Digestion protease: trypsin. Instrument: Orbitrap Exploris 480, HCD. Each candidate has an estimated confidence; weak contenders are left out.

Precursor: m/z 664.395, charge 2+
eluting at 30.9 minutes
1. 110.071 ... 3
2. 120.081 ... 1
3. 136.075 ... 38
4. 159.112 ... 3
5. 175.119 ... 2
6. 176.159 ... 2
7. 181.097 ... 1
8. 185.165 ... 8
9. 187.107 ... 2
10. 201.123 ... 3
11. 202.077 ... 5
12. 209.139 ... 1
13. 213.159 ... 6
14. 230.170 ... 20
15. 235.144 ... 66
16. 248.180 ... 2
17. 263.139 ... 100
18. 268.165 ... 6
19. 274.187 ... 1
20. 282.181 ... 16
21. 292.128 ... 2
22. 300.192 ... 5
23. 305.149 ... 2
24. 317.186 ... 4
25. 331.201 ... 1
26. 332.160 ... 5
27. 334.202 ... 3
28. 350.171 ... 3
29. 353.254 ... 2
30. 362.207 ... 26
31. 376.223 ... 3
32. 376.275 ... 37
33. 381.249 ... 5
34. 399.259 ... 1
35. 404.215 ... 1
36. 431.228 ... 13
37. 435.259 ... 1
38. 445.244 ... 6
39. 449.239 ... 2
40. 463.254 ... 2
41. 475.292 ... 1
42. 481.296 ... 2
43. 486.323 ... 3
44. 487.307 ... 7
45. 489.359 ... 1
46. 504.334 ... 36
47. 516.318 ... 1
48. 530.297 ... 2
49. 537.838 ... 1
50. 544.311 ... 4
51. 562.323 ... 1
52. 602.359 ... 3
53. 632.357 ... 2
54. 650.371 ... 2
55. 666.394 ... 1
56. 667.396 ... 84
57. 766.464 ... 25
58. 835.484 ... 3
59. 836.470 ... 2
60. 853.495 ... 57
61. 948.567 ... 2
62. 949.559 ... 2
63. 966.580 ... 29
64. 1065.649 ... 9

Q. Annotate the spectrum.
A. Imm-Y 136.075 | int(SV-CO) 159.112 | int(VL-CO) 185.165 | int(SV) 187.107 | int(LS) 201.123 | int(VL) 213.159 | whole tag 230.170 | a_2+ 235.144 | b_2+ 263.139 | int(VLS-H2O) 282.181 | int(YQ) 292.128 | int(VLS) 300.192 | int(SVY-H2O) 332.160 | int(SVY) 350.171 | b_3+ 362.207 | int(YVL) 376.223 | y_1+ 376.275 | int(VLSV) 399.259 | int(YVLS) 463.254 | b_4+ 475.292 | y_2-H2O+ 486.323 | y_2-NH3+ 487.307 | y_2+ 504.334 | b_5-H2O+ 544.311 | b_5+ 562.323 | y_3-NH3+ 650.371 | y_3+ 667.396 | y_4+ 766.464 | y_5-H2O+ 835.484 | y_5-NH3+ 836.470 | y_5+ 853.495 | y_6-H2O+ 948.567 | y_6-NH3+ 949.559 | y_6+ 966.580 | y_7+ 1065.649

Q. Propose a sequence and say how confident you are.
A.
1. VYVLSVYQK(tmt) (confidence 0.99)